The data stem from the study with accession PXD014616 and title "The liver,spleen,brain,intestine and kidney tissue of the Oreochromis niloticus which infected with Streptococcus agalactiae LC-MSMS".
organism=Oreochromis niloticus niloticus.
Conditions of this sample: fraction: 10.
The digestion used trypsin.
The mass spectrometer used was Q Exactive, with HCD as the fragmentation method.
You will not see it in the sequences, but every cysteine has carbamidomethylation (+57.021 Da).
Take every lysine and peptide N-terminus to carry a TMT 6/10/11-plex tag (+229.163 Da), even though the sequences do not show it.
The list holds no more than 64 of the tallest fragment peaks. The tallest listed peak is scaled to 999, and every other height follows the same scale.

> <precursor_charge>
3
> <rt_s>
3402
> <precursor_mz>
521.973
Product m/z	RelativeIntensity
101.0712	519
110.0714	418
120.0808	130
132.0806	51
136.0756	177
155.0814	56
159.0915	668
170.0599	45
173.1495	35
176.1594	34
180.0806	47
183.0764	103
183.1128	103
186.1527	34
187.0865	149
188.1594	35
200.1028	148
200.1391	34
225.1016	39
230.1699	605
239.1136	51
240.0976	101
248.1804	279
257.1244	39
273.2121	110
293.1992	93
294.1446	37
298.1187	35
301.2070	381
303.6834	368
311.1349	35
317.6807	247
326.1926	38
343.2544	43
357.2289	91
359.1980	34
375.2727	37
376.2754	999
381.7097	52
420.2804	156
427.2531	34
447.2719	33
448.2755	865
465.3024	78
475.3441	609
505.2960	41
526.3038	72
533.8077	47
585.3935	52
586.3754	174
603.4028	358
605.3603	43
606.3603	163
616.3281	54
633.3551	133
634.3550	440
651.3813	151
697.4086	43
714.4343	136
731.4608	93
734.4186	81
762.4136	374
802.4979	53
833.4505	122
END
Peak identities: 376.2754 y(1), 448.2755 b(2), 159.0915 immonium W, 475.3441 y(2), 230.1699 tag ion, 101.0712 immonium Q, 634.3550 b(3), 301.2070 b(1), 762.4136 b(4), 603.4028 y(3), 586.3754 y(3)-NH3, 606.3603 a(3), 420.2804 a(2), 200.1028 int. QA, 714.4343 y(4)-NH3, 120.0808 immonium F, 833.4505 b(5), 273.2121 a(1), 731.4608 y(4), 734.4186 a(4), 802.4979 y(5), 585.3935 y(3)-H2O, 257.1244 int. QQ
Possible identities:
#1 AFWQAQQVK - 99%
Theoretical neutral mass: 1562.8975 Da
Share of listed intensity explained: 67%
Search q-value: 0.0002
Protein match: Transketolase (TKTL2, A0A669DGC0)
Neutral mass: 1562.897 Da
Order not shown by the fragments: none